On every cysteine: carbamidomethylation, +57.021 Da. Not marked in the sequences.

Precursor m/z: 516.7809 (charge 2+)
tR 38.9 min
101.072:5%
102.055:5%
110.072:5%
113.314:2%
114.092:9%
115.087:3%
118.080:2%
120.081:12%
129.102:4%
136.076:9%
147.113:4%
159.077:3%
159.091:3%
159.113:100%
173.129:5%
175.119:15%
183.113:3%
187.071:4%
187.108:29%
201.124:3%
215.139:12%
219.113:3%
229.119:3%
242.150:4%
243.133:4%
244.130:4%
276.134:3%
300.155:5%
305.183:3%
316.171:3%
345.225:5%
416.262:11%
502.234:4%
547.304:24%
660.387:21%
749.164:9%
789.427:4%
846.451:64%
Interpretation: SVGEIMAIGR
ID confidence: 99%
Modified residues: none; Monoisotopic mass: 1031.5434 Da; Mass error: +3.8 ppm; Matched intensity: 77%; Measured neutral mass: 1031.547 Da; Residues whose order the peaks leave open: S1-V2, I8-G9
Ions assigned:
175.119	y1
345.225	y3
416.262	y4
547.304	y5
660.387	y6
789.427	y7
846.451	y8
187.108	b2
244.130	b3
159.113	a2
159.077	int. GE-CO
187.071	int. GE
215.139	int. EI-CO
242.150	int. AIG
243.133	int. EI
300.155	int. GEI
316.171	int. IMA
102.055	immonium E

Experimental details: This one is from Macrostomum lignano. Sample details: strain: DV1; material: tail tissue; extract: deglycosylated. The digestion used trypsin. Instrument: Q Exactive (fragmentation by HCD).